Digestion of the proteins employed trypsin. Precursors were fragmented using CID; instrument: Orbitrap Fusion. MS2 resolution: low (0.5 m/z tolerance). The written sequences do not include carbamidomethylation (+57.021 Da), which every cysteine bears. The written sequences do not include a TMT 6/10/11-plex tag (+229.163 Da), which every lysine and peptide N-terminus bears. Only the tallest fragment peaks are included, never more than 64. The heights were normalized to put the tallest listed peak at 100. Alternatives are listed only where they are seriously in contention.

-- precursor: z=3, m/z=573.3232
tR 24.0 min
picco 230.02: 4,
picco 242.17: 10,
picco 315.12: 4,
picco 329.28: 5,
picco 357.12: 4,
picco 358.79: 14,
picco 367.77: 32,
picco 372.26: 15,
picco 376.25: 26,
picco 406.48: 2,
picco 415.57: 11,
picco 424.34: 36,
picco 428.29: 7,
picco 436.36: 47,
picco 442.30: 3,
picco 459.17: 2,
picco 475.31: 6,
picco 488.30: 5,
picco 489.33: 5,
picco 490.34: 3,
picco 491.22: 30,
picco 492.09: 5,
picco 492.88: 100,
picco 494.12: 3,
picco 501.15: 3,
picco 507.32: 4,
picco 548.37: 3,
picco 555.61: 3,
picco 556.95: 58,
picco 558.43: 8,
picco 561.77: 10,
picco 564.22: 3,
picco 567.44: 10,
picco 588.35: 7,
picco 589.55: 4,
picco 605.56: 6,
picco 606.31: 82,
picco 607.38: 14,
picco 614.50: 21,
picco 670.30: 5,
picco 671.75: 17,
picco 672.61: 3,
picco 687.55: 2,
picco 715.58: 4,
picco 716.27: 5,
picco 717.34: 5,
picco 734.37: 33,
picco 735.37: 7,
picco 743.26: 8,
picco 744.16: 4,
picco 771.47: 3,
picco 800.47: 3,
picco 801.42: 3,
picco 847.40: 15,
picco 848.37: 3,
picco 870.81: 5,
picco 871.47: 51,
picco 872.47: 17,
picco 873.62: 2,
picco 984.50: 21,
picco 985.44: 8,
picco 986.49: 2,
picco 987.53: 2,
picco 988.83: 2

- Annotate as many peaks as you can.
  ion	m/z
y1 +K	376.25
y2 +D	491.22
y3 +D	606.31
y4 +Q	734.37
y4^2+	367.77
y5 +L	847.40
y5^2+	424.34
y6^2+ +Q	488.30
b1 +V	329.28
b2 +V	428.29
b4^2+ +EW	372.26
b5 +Q	871.47
b5^2+	436.36
b6 +L	984.50
b6^2+	492.88
b7^2+ +Q	556.95
b8^2+ +D	614.50
b9^2+ +D	671.75
y3-H2O	588.35
y4-H2O	716.27
y4-NH3	717.34
prec-H2O^3+	567.44
y2 isotope	492.09
y3 isotope	607.38
y4 isotope	735.37
y5 isotope	848.37
b5 isotope	872.47
b6 isotope	985.44

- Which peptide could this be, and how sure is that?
  VVEWQLQDDK (confident, 99%)

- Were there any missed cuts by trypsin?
  Missed cleavages: none.